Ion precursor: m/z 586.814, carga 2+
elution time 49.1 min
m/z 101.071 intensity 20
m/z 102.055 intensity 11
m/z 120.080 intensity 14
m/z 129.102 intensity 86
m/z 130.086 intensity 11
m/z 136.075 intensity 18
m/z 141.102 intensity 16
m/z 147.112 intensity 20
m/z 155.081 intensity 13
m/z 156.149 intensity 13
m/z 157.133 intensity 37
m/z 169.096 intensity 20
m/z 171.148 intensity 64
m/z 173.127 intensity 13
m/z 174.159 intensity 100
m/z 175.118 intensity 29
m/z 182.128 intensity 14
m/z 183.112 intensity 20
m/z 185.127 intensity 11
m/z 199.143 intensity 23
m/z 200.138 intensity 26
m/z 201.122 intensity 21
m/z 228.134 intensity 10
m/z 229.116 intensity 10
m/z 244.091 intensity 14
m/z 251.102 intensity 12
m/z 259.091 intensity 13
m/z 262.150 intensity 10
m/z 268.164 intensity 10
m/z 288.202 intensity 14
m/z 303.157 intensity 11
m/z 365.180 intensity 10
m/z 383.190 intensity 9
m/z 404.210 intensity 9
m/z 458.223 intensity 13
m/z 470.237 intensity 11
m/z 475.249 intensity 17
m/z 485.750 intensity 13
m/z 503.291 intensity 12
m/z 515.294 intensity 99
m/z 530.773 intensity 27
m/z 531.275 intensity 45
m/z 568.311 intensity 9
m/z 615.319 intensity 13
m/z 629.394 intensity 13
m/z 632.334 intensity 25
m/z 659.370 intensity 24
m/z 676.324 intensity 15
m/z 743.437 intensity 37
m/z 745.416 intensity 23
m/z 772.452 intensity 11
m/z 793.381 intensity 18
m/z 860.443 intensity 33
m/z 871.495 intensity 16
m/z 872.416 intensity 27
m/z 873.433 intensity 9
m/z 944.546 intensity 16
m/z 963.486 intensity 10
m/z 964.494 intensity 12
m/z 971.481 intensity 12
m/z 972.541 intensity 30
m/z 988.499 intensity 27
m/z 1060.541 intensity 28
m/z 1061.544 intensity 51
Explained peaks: {"175.118": "y1", "262.150": "y2", "503.291": "y4", "632.334": "y5", "745.416": "y6", "860.443": "y7", "988.499": "y8", "185.127": "b2", "971.481": "y8-NH3", "485.750": "y8-H2O^2", "157.133": "a2", "101.071": "imm. Q", "102.055": "imm. E"}
Call: AIQDIEQLSR
ID confidence: 0.99
PTMs: none
Elemental formula: C49H85N15O18
Explained intensity: 18%
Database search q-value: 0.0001
From protein: Methyl-accepting chemotaxis protein (VC_A0773, Q9KLH1)
Protein positions: 275-284

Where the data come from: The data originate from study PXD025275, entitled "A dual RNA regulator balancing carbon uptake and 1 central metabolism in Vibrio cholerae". The sample was sourced from Vibrio cholerae O1 biovar El Tor str. N16961. Anti-FLAG co-immunoprecipitation from mid-log LB cultures; SP3 cleanup, reduction, alkylation, trypsin digestion; nanoLC on Acclaim PepMap C18 (50 cm) coupled to Q Exactive Plus; Proteome Discoverer SequestHT search. The digesting enzyme was trypsin. These are HCD spectra acquired on Q Exactive Plus.